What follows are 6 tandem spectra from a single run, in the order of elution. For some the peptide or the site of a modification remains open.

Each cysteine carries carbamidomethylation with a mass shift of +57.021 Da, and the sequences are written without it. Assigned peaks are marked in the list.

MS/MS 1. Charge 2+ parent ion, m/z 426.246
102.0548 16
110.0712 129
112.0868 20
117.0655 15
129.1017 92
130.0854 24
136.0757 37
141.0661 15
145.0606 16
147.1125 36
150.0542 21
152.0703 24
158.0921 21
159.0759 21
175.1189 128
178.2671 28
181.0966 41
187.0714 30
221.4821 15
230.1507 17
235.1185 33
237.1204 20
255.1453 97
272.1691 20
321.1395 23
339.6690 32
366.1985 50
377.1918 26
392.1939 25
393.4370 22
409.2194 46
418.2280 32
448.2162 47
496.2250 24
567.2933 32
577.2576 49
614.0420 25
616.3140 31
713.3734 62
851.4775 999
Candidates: no confident match

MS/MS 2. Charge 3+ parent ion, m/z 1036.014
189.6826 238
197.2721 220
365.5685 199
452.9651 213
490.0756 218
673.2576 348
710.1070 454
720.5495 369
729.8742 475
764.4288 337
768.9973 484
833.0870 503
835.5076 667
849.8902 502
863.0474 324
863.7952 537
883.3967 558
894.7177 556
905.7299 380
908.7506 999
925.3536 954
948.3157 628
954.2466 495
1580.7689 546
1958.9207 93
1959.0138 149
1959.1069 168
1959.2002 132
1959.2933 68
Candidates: not identified

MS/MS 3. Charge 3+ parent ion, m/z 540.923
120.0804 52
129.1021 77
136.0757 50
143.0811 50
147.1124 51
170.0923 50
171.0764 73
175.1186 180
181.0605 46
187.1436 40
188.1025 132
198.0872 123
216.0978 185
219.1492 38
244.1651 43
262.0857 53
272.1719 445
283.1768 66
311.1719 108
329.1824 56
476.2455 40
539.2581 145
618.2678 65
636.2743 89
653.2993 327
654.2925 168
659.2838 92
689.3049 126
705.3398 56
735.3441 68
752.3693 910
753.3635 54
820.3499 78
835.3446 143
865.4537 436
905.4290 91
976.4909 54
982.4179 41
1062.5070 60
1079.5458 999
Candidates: not identified
Some peaks fit a peptide that may have been co-isolated: NTIVNSYNR [z=2] - y1 (175.1186); b2 (216.0978); b3 (329.1824); y4 (539.2581); y5 (653.2993); y6 (752.3693); y7 (865.4537)

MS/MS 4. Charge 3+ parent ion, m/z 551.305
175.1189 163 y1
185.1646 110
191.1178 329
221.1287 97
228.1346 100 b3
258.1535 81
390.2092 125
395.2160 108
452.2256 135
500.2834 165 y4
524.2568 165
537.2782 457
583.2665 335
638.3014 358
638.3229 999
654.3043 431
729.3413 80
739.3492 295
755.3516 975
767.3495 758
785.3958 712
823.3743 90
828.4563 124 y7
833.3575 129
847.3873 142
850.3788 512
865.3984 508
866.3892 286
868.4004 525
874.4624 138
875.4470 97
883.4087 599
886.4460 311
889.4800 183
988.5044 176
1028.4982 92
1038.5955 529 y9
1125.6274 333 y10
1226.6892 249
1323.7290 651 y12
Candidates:
  AGVTPTSPLEAKPVER (prob. 99%)
Modified residues: none | From protein: Uncharacterized protein (g.14394, A0A1B6GDF1)

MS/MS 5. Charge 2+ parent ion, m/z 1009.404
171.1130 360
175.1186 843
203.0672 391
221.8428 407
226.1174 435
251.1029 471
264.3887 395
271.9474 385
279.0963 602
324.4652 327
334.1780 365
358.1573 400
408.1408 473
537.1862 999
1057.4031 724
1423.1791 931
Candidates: unassigned

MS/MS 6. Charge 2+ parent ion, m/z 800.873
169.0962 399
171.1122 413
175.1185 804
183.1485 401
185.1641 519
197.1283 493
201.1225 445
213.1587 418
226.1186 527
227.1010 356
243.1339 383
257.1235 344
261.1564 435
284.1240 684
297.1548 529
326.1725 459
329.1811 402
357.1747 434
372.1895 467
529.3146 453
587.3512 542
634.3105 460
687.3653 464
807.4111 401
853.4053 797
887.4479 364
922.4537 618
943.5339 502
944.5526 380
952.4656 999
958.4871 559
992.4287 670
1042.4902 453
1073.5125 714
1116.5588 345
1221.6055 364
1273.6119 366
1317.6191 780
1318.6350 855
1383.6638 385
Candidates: not identified

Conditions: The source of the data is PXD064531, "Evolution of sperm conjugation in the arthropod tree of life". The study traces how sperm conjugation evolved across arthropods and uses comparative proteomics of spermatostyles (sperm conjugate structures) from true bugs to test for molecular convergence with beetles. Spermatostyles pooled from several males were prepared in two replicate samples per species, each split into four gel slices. Sample conditions: organism: Cuerna striata; material: spermatostyles (pooled from several males); extract: SDS-PAGE gel slice, in-gel tryptic digest; fraction: gel slice 2. Digest: trypsin. Instrument of acquisition: Orbitrap Fusion Lumos.